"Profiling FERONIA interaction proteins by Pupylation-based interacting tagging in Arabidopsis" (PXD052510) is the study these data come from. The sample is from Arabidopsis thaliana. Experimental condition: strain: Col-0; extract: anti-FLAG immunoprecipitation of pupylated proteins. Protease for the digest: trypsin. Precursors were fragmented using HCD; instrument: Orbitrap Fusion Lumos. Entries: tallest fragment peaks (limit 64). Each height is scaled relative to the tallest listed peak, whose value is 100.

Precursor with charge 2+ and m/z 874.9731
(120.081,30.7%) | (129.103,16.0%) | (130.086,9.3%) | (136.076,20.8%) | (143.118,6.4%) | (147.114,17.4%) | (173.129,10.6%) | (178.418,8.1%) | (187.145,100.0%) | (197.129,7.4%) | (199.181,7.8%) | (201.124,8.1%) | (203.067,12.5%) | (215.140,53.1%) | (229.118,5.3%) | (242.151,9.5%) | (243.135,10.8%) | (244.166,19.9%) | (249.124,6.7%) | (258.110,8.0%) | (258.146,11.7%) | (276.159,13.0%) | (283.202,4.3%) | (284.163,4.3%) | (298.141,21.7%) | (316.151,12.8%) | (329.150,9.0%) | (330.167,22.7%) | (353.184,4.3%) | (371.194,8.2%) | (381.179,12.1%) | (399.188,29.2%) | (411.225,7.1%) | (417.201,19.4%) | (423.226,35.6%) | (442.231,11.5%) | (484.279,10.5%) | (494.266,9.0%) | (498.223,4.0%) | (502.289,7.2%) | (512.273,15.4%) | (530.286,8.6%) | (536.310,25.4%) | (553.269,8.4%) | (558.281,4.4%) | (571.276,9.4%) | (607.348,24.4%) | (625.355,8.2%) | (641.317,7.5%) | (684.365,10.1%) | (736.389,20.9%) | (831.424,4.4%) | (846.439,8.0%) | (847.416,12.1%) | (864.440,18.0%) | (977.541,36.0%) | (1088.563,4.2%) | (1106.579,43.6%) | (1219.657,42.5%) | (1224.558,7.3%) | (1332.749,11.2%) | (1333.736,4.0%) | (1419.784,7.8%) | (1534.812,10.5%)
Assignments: 120.081 [imm. F]; 129.103 [y1-H2O]; 130.086 [y1-NH3]; 147.114 [y1]; 173.129 [internal SL-CO]; 187.145 [a2]; 197.129 [b2-H2O]; 201.124 [internal SL]; 203.067 [internal DS]; 215.140 [b2]; 229.118 [internal LD]; 242.151 [internal LQ]; 243.135 [internal LE]; 258.110 [internal QE]; 258.146 [y2-H2O]; 276.159 [y2]; 298.141 [internal LDS-H2O]; 316.151 [internal LDS]; 329.150 [internal QEA]; 330.167 [b3]; 353.184 [internal ELQ-H2O]; 371.194 [internal ELQ]; 399.188 [b4-H2O]; 417.201 [b4]; 423.226 [y3]; 442.231 [internal LQEA]; 484.279 [internal LELQ]; 502.289 [a5]; 512.273 [b5-H2O]; 530.286 [b5]; 536.310 [y4]; 607.348 [y5]; 625.355 [b6-H2O]; 736.389 [y6]; 846.439 [y7-H2O]; 847.416 [y7-NH3]; 864.440 [y7]; 977.541 [y8]; 1088.563 [y9-H2O]; 1106.579 [y9]; 1219.657 [y10]; 1332.749 [y11]; 1419.784 [y12]; 1534.812 [y13]
Interpretation: TLDSLLELQEALFEK
P(correct): 0.99
Modified residues: none | Elemental formula: C79H129N17O27 | Intensity explained: 83% | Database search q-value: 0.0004 | Precursor neutral mass: 1747.932 Da | Order not fixed by the main ion series: T1-L2